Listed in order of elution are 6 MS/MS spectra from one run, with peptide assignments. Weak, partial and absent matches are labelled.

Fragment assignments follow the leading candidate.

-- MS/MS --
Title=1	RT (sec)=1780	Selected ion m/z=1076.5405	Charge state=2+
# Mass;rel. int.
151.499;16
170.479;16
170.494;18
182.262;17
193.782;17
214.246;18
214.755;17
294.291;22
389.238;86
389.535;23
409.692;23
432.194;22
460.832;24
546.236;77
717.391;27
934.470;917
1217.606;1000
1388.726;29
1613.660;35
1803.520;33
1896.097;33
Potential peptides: no peptide assigned
Measured neutral mass: 2151.066 Da

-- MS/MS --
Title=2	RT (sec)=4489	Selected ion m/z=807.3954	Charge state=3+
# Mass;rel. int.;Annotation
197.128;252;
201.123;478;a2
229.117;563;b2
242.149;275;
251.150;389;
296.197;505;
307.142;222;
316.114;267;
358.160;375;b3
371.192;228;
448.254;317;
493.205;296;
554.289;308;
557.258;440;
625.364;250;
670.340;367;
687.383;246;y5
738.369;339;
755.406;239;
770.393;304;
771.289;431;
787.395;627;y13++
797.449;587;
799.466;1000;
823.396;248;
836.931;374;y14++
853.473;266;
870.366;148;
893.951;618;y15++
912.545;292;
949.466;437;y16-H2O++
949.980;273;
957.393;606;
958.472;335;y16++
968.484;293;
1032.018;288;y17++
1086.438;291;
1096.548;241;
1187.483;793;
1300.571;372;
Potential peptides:
1. LDEFQ[Deamidated]NVVNTQSLEDDRLQR, 0.75
2. LDEFQN[Deamidated]VVNTQSLEDDRLQR, 0.10
3. LDEFQNVVNTQSLEDDRLQR as its M+1 isotope, 0.05
Species: Saccharomyces cerevisiae; Measured neutral mass: 2419.164 Da

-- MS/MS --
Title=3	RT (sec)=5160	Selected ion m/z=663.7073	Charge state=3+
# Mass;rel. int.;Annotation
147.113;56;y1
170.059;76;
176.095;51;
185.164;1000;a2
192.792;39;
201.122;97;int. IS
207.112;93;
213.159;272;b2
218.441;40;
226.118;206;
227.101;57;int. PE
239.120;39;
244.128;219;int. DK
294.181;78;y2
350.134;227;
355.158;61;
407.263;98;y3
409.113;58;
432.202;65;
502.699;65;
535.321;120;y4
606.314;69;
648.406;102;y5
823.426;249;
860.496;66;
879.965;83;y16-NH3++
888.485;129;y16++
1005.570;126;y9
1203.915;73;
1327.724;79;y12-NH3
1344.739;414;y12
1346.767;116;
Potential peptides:
1. VISTDKPEISNGVIQLFK as its M+1 isotope, 0.90
Modifications: none; Bonds covered: 8 of 17; Species: Saccharomyces cerevisiae; Measured neutral mass: 1988.100 Da (M+1 peak); Stretches of unproven order: V1-I2, S3-K6, P7-I9, S10-V13

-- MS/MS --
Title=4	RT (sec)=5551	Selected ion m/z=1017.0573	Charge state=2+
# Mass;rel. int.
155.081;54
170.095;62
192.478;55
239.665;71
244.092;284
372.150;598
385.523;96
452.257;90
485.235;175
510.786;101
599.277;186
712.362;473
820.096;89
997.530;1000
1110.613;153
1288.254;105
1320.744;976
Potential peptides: unidentified
Measured neutral mass: 2032.100 Da

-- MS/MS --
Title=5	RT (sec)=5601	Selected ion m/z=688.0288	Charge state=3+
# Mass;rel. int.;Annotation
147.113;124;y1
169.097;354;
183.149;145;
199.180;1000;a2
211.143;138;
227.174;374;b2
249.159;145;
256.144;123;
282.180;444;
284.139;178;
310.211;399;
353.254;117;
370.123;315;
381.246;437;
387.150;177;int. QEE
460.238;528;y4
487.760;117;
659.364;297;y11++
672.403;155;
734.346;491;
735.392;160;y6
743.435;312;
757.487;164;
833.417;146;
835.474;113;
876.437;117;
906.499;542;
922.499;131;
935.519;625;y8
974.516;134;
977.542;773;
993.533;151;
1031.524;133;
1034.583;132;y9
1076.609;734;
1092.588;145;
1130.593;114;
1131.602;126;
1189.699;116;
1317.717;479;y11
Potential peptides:
1. IIQEEMPWVTVFKPSEK as its M+1 isotope, 0.99
Modifications: none; Bonds covered: 7 of 16; Species: Saccharomyces cerevisiae; Measured neutral mass: 2061.065 Da (M+1 peak); Stretches of unproven order: Q3-M6, P7-W8, T10-V11, F12-K13, P14-E16

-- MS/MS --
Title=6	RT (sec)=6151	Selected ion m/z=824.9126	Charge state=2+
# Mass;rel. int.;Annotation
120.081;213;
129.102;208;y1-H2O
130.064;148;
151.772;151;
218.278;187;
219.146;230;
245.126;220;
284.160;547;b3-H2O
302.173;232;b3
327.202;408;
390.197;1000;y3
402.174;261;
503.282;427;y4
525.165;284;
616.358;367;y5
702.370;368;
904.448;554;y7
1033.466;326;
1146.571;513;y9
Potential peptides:
1. STIAEELC[Carbamidomethyl]QIINEK as its M+1 isotope, 0.90
Modifications: carbamidomethylation on C8; Bonds covered: 6 of 13; Species: Saccharomyces cerevisiae; Measured neutral mass: 1647.811 Da (M+1 peak); Stretches of unproven order: S1-I3, A4-E5, E6-L7, C8-Q9, N12-K14

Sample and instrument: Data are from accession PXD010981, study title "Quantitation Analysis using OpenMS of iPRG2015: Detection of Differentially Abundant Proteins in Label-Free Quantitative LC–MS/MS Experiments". Source species: Saccharomyces cerevisiae. Conditions of this sample: strain: S288c (ATCC 204508); material: tryptic digest of whole cells with spiked-in protein digests; spike-in mixture: sample 1. The peptides result from digestion with trypsin. The instrument was Q Exactive, and the fragmentation method was HCD.